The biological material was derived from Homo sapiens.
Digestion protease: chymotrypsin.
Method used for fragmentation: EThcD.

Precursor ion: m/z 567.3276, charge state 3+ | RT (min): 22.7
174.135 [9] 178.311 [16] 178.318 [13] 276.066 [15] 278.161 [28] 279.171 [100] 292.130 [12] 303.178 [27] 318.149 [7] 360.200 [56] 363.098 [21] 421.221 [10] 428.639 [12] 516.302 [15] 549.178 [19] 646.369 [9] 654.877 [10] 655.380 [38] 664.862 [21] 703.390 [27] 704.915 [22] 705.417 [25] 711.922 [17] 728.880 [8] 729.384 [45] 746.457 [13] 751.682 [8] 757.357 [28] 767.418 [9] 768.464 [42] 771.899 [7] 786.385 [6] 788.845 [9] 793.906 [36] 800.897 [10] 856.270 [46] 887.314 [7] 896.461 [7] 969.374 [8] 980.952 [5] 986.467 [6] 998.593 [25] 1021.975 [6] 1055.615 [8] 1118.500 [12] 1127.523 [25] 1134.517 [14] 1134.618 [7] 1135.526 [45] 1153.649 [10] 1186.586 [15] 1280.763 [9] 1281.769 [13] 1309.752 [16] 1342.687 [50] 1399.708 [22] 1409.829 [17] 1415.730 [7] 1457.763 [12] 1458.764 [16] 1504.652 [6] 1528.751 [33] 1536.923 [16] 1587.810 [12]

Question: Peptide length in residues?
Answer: 14 residues in total.

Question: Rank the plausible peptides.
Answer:
- FQQKPGQPPKRLIY (firm)

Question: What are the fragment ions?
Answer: 998.593 = z8 | 1055.615 = z9 | 1280.763 = z11 | 704.915 = z12++ | 421.221 = c3 | 646.369 = c5 | 703.390 = c6 | 1153.649 = c10 | 1309.752 = c11 | 655.380 = c11++ | 711.922 = c12++ | 768.464 = c13++ | 1281.769 = z11+H | 1409.829 = z12+H | 705.417 = z12++ 13C

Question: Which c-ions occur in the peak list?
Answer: c3, c5, c6, c10, c11, c12 and c13.

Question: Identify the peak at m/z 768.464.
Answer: m/z: 768.464 | Ion: c13++ | Description: the first 13 residues (FQQKPGQPPKRLI), charge 2+

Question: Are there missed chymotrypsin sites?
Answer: It contains 2, located after F1 and L12.

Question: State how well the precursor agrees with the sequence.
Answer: theoretical_mz=567.3263; error=+2.4 ppm.